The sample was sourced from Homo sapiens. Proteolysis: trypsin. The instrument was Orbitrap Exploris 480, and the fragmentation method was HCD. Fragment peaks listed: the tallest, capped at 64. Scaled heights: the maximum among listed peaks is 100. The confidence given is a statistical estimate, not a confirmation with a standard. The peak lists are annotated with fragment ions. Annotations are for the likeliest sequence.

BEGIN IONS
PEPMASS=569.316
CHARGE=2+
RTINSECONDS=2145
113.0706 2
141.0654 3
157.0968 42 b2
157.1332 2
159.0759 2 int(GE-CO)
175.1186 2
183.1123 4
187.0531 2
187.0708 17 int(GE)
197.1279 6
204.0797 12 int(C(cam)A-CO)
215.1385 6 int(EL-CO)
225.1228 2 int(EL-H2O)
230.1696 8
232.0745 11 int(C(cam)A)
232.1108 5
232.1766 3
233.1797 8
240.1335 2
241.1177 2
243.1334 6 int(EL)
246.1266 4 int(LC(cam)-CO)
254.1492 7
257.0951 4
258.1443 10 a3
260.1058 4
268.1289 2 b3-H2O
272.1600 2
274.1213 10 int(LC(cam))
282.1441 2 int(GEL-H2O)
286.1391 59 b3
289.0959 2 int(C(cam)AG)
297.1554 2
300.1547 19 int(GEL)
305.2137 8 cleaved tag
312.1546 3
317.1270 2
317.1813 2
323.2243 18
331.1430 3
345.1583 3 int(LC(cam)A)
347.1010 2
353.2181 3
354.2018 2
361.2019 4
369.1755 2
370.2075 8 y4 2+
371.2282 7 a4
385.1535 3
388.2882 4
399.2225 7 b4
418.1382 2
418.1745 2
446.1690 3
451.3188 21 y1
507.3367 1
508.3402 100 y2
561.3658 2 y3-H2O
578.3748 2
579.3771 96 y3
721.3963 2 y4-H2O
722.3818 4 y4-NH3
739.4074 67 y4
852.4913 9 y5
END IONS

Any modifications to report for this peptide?
Yes. What should be reported: carbamidomethylation on C5 and a TMTpro tag on K8.

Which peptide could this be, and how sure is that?
VGELC(cam)AGK(tmtpro) [99%]